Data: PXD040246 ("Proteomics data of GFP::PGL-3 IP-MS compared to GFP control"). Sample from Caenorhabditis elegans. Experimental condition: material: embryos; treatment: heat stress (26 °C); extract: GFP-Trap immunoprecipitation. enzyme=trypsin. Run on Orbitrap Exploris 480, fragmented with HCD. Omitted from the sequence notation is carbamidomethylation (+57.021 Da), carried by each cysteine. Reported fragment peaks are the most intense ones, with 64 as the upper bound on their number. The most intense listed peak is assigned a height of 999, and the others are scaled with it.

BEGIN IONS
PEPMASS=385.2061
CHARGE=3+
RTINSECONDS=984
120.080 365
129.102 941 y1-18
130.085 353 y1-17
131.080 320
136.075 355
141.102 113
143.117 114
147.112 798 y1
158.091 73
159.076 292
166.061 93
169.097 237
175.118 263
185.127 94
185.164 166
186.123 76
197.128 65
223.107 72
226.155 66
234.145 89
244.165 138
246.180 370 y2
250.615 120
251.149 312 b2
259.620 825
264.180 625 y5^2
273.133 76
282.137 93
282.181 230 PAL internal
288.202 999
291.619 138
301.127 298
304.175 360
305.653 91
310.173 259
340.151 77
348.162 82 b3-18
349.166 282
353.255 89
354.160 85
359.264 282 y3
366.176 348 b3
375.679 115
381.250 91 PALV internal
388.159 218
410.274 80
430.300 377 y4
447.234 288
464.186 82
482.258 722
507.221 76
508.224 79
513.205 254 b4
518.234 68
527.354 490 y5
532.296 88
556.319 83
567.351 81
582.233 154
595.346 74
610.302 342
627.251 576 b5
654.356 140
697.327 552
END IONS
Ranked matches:
1) LHDM[Oxidation]NPALVK	99%
Calculated mass: 1152.5961 Da; Mass error: +0.3 ppm; Explained intensity: 38%; Backbone bonds with an ion: 8 of 9; Species: Caenorhabditis elegans; Measured neutral mass: 1152.596 Da; Residues the ladder does not order: L1-H2